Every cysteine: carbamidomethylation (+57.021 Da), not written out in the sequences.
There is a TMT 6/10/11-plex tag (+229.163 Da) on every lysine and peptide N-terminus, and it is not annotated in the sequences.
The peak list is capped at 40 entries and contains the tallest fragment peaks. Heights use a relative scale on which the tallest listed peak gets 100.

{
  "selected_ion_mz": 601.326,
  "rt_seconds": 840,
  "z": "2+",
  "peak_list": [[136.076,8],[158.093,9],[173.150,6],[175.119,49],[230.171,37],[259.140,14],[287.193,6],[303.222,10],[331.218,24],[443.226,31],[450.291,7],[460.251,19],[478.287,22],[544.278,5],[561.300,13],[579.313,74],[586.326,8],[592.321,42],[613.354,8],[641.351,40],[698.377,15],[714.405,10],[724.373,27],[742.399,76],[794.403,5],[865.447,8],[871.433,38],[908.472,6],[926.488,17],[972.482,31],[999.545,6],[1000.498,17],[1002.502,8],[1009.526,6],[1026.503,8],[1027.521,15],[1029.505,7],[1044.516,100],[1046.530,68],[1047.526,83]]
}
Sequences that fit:
- TFYTPSTR, probability 99%
Molecular formula: C52[13C]4H85N12[15N]O16 | Monoisotopic mass: 1200.6342 Da | Backbone bonds with an ion: 6 of 7 | Species: Chlamydomonas reinhardtii | Observed mass: 1200.637 Da
Annotation: 175.119 y1 +R | 460.251 y4 +PST | 561.300 y5 +T | 871.433 y7 +FY | 331.218 b1 +T | 478.287 b2 +F | 641.351 b3 +Y | 742.399 b4 +T | 926.488 b6 +PS | 158.093 y1-17 | 259.140 y2-17 | 443.226 y4-17 | 544.278 y5-17 | 908.472 b6-18 | 1009.526 b7-18 | 303.222 a1 | 450.291 a2 | 613.354 a3 | 714.405 a4 | 592.321 precursor-18(2+) | 136.076 immonium Y | 230.171 intact tag

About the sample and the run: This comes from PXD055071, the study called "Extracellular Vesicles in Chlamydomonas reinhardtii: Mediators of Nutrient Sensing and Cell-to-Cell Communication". The sample was prepared from Chlamydomonas reinhardtii. Conditions of this sample: material: extracellular vesicles from culture medium. Digest: trypsin. The instrument was Orbitrap Fusion, and the fragmentation method was HCD.